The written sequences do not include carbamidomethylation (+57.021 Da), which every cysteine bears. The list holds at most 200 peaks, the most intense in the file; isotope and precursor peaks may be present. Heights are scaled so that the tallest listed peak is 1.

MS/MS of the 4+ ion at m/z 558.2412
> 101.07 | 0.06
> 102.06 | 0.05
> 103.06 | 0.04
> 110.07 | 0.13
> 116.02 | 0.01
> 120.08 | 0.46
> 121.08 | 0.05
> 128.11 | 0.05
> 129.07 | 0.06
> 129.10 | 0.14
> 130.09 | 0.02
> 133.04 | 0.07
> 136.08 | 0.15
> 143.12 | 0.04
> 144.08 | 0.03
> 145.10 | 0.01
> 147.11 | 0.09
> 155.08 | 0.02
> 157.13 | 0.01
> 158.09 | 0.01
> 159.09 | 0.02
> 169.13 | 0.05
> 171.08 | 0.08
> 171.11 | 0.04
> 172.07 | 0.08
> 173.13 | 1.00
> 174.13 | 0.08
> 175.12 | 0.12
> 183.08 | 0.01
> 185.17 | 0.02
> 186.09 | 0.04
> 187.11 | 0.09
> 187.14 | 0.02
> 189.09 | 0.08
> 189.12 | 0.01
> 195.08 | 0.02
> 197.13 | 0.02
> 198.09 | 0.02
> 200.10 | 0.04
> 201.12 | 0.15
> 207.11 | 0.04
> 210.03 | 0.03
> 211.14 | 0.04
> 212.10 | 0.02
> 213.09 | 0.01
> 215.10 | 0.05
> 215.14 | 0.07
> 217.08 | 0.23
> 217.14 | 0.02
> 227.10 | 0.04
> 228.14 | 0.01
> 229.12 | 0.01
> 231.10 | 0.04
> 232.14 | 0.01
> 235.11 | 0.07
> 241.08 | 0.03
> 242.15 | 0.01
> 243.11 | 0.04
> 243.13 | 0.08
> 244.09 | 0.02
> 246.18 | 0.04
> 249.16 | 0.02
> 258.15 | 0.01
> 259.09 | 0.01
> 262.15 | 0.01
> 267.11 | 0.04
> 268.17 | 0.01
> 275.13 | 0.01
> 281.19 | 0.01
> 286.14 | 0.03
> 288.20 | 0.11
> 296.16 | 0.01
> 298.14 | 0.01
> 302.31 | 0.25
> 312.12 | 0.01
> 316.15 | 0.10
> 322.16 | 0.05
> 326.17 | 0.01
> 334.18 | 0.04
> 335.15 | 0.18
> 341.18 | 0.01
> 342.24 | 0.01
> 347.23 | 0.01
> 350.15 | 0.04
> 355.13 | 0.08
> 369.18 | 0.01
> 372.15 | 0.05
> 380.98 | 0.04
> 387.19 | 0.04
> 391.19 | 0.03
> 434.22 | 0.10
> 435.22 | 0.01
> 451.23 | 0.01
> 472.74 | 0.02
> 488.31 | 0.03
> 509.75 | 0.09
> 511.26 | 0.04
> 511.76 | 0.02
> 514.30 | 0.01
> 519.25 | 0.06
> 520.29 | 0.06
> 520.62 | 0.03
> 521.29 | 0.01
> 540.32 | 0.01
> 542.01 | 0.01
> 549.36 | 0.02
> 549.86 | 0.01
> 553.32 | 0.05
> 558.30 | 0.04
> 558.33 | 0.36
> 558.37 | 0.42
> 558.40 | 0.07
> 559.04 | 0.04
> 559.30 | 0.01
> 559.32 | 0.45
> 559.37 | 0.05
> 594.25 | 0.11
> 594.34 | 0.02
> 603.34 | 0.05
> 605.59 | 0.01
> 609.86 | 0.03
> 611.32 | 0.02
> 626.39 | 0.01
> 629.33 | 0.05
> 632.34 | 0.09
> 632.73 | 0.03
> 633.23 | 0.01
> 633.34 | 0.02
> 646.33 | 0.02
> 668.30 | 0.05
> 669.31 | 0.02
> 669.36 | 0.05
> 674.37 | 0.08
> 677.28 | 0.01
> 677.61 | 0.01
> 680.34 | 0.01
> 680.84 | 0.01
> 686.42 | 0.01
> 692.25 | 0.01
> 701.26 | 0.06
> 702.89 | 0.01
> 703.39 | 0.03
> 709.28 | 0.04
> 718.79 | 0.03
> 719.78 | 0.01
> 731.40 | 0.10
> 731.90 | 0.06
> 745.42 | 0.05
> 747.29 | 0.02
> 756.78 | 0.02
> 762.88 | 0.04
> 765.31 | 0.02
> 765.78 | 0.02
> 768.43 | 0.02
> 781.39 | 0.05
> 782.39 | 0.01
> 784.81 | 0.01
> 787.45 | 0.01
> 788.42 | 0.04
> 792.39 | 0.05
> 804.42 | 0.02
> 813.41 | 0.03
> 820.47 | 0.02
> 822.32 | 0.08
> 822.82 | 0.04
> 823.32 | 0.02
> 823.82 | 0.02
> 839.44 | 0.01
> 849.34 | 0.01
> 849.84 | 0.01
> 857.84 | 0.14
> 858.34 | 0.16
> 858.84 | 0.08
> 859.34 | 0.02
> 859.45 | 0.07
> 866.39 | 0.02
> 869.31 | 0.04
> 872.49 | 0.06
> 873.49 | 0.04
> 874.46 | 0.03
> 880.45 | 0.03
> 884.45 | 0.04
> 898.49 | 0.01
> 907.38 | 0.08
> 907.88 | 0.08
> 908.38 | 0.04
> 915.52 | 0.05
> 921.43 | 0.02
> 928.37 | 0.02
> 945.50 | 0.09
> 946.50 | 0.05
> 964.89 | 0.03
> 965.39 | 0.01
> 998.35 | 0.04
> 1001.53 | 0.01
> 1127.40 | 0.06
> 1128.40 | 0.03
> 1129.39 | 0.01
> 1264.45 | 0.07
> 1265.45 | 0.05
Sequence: SLTDVALEHHEECDCVCR
Certainty: almost certain
Close rivals: nothing close
Elemental formula: C88H140N28O34S3
Monoisotopic mass: 2228.9249 Da
Mass error: +4.8 ppm
Intensity explained: 33%
Bonds covered: 16 of 17
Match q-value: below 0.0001
From protein: Platelet-derived growth factor C (PDGFC, A0AAA9TR33)
Organism: Bos taurus
Assignments:
- y1, 175.12
- y2, 335.15
- y3, 434.22
- y4, 594.25
- y5, 709.28
- y6, 869.31
- y7, 998.35
- y8, 1127.40
- y9, 1264.45
- y9 2+, 632.73
- y10 2+, 701.26
- y11 2+, 765.78
- y12 2+, 822.32
- y13 2+, 857.84
- y14 2+, 907.38
- y15 2+, 964.89
- y16 3+, 677.28
- b2, 201.12
- y1-NH3, 158.09
- y5-NH3, 692.25
- y11-H2O 2+, 756.78
- a2, 173.13
- int. DVA, 286.14
- int. TDV-H2O, 298.14
- int. TDV, 316.15
- int. TDVA, 387.19
- int. ALEH, 451.23
- immonium E, 102.06
- immonium H, 110.07
- immonium C(cam), 133.04
- a2 isotope, 174.13
- y3 isotope, 435.22
- y9 2+ isotope, 633.23
- y16 3+ isotope, 677.61
- y12 2+ isotope, 822.82
- y12 2+ 2nd isotope, 823.32
- y12 2+ 3rd isotope, 823.82
- y13 2+ isotope, 858.34
- y13 2+ 2nd isotope, 858.84
- y13 2+ 3rd isotope, 859.34
- y14 2+ isotope, 907.88
- y14 2+ 2nd isotope, 908.38
- y15 2+ isotope, 965.39
- y8 isotope, 1128.40
- y8 2nd isotope, 1129.39
- y9 isotope, 1265.45

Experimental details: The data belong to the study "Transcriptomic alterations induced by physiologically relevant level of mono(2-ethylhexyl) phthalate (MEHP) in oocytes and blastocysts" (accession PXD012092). Sampled organism(s): Bos taurus. The study tests whether a physiologically relevant residual level of MEHP (20 nM) during in vitro maturation of bovine oocytes alters the oocytes and the blastocysts derived from them. The oocytes were matured with or without MEHP for 22 h, and a feasibility proteomic comparison was made on pools of 200 mature oocytes per group (control and MEHP). Sample details: material: in vitro matured oocytes (pool of 200). Protease: trypsin. The instrument in this experiment was Q Exactive.